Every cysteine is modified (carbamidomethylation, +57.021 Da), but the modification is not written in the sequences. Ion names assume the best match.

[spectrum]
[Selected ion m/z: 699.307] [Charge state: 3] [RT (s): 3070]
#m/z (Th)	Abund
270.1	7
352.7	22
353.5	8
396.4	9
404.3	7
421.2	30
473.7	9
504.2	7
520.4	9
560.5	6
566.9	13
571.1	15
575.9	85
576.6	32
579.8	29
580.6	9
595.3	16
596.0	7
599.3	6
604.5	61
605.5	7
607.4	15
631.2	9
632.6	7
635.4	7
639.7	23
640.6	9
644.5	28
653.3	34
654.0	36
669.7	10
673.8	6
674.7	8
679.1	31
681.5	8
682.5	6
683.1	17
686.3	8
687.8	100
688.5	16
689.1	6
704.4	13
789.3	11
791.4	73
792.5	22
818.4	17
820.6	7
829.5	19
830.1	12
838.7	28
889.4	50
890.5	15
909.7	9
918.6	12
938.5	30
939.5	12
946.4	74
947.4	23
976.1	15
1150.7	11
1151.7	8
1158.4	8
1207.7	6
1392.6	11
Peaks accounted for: b(12)-H2O^2+ 687.8, y(10)^2+ 575.9, b(8) 946.4, y(7) 791.4, y(11)^2+ 604.5, b(7) 889.4, b(11)^2+ 653.3, y(8) 938.5, y(3) 421.2, b(10)^2+ 579.8, b(15)^2+ 838.7, b(11)-H2O^2+ 644.5, y(12)^2+ 639.7, b(8) isotope 947.4, y(6)^2+ 352.7, y(7) isotope 792.5, b(15)-H2O^2+ 829.5, b(6) 818.4, y(11)-H2O^2+ 595.3, b(7) isotope 890.5, y(5) 607.4, y(10)-H2O^2+ 566.9, y(6) 704.4, b(16)^2+ 918.6, y(8) isotope 939.5, b(12) 1392.6, y(10) 1150.7, b(14)^2+ 789.3, b(16)-H2O^2+ 909.7, y(7)^2+ 396.4, y(4) 520.4, b(8)^2+ 473.7, y(10) isotope 1151.7, y(6)-H2O 686.3, b(10) 1158.4, y(3)-NH3 404.3, y(11) 1207.7
Potential peptides:
#1 WRGECEAGPDFSPSVCNK [0.99]
Elemental formula: C88H130N26O30S2
Share of listed intensity explained: 75%

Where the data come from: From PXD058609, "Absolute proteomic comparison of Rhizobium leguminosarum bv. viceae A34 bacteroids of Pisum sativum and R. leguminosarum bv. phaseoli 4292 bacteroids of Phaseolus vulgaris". Conditions of this sample: material: root nodule bacteroids. The protease used was trypsin. Fragmentation by CID; spectra measured on LTQ Orbitrap. Expect fragment mass errors of up to 0.5 m/z.